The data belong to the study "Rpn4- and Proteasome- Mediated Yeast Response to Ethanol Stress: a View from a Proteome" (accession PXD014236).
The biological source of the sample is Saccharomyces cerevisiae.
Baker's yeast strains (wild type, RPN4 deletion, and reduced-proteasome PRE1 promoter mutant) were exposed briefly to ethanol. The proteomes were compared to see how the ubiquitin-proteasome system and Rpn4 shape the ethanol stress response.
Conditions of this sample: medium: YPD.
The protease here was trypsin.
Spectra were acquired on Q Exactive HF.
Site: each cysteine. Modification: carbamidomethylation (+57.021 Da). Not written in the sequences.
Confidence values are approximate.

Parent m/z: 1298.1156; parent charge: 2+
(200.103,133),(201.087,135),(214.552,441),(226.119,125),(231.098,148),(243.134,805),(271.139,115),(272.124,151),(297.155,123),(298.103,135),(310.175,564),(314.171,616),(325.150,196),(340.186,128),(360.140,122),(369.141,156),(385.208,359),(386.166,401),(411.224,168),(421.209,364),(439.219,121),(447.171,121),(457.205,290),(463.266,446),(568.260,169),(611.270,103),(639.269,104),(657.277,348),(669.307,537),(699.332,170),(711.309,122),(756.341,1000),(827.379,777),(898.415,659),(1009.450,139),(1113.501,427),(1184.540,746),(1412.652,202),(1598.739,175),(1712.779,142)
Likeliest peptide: LEAAAQDAINWLDASQAASTEEYK
Estimated probability: 99%
Alternatives: n/a
Mods: none; Molecular formula: C112H171N29O42; Explained intensity: 76%; Protein: Heat shock protein SSA4 (SSA4, P22202); Protein positions: 568-591; Measured neutral mass: 2594.217 Da; Order not shown by the fragments: L1-E2, A5-D7, A8-I9, L12-D13, S15-Q16, Y23-K24
Annotation: 200.103 int AQ, 201.087 int EA, 231.098 int TE, 243.134 b2, 271.139 int AAQ, 272.124 int EAA, 310.175 y2, 314.171 b3, 360.140 int TEE, 385.208 b4, 386.166 int AAQD, 421.209 y3-18, 439.219 y3, 447.171 int STEE, 568.260 y4, 669.307 y5, 699.332 b7, 756.341 y6, 827.379 y7, 898.415 y8, 1009.450 y9-17, 1113.501 y10, 1184.540 y11, 1412.652 y13, 1598.739 y14, 1712.779 y15